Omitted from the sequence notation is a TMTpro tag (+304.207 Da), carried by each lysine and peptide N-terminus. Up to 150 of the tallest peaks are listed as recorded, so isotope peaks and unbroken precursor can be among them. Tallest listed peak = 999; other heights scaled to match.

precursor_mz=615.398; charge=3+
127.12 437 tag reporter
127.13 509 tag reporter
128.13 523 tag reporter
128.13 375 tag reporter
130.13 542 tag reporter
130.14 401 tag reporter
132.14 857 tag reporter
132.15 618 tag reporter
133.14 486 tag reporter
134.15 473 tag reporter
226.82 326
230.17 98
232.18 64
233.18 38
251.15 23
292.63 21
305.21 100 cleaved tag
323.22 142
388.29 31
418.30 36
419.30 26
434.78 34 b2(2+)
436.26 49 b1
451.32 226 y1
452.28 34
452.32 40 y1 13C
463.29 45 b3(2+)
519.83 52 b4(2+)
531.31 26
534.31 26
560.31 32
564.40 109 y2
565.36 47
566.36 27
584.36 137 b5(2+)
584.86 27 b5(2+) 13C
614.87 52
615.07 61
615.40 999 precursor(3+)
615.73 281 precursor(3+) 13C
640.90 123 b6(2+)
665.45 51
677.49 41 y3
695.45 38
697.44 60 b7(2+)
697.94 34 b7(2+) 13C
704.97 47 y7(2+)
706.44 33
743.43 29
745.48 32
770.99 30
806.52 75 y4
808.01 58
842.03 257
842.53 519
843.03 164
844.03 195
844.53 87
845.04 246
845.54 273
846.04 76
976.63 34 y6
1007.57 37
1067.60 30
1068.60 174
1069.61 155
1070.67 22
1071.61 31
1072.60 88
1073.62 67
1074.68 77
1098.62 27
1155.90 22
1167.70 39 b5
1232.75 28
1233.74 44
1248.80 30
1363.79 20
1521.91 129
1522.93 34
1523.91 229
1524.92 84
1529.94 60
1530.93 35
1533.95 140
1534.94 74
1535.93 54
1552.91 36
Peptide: MKGLELLK
Certainty: almost certain, 99%
Calculated monoisotopic mass: 1843.1787 Da
Bond coverage: 7 of 7
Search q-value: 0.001
Measured neutral mass: 1843.172 Da

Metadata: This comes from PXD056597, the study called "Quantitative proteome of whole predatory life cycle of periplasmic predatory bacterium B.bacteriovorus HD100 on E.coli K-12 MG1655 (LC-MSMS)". The sample is from Bdellovibrio bacteriovorus HD100. Experimental condition: strain: HD100 and K-12 MG1655; material: cell pellet; genotype: wild type; medium: Ca/HEPES buffer. The proteins underwent trypsin digestion. Acquired on Orbitrap Fusion Lumos.